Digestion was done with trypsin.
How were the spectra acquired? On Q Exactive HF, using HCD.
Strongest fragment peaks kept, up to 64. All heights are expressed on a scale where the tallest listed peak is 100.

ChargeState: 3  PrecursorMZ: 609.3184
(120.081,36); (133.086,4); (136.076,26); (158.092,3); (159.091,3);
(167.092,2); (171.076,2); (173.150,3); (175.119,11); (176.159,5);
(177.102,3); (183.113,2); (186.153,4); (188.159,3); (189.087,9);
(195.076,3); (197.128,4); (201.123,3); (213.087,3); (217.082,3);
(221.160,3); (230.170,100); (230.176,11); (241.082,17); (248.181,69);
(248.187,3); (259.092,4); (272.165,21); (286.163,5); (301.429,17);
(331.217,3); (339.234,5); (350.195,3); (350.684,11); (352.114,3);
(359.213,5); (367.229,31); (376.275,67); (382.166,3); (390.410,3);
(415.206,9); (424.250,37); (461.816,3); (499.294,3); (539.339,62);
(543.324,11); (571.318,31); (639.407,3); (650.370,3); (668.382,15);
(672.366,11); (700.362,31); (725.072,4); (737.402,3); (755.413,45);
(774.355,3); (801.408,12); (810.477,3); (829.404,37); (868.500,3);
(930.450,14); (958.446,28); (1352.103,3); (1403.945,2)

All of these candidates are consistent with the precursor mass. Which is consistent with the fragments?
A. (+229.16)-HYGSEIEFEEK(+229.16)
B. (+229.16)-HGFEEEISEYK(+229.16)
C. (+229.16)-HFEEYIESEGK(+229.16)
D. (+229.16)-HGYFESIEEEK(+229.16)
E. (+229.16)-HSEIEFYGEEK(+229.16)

Best fit: B

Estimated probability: 0.99
Assigned peaks: y1+ (376.275) | y2+ (539.339) | y3+ (668.382) | y4+ (755.413) | y5+ (868.500) | b1+ (367.229) | b2+ (424.250) | b3+ (571.318) | b3++ (286.163) | b4+ (700.362) | b4++ (350.684) | b5+ (829.404) | b5++ (415.206) | b6+ (958.446) | y3-H2O+ (650.370) | y4-H2O+ (737.402) | a1+ (339.234) | a3+ (543.324) | a4+ (672.366) | a5+ (801.408) | a6+ (930.450) | int(IS-H2O) (183.113) | int(SE-CO) (189.087) | int(IS) (201.123) | int(SE) (217.082) | int(EE-H2O) (241.082) | int(EE) (259.092) | immonium F (120.081) | immonium Y (136.076) | tag ion (230.170)